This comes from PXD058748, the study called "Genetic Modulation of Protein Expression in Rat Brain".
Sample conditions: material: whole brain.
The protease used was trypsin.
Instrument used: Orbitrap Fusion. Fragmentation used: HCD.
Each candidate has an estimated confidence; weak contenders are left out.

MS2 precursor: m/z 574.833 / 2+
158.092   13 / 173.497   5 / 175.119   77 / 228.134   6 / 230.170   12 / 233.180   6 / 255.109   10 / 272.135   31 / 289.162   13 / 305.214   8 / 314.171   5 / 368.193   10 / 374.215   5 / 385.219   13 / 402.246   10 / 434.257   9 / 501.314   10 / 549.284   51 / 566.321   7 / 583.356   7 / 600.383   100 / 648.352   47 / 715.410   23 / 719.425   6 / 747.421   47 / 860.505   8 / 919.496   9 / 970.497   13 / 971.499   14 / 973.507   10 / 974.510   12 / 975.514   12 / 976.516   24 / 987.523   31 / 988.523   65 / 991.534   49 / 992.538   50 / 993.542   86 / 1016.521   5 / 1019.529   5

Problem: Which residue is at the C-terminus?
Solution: Arginine, i.e. R.

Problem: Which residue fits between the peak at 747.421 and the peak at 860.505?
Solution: It works out to 113.084, which fits leucine or isoleucine (L/I) (residue mass 113.084).

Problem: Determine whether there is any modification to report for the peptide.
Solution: Yes - a TMTpro tag on the N-terminus.

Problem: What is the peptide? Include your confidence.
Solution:
1. (tmtpro)-EDVVLNR (99%)

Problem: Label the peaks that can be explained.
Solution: y5 600.38 | y1 175.12 | b2 549.28 | b4 747.42 | b3 648.35 | y2-NH3 272.14 | y6 715.41 | y1-NH3 158.09 | y2 289.16 | y3-NH3 385.22 | y4 501.31 | y3 402.25 | b1 434.26 | b5 860.51 | cleaved tag 305.21 | p-NH3^2+ 566.32 | y5-NH3 583.36 | LN internal 228.13 | a4 719.43 | DVV internal 314.17

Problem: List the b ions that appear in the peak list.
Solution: b1, b2, b3, b4 and b5.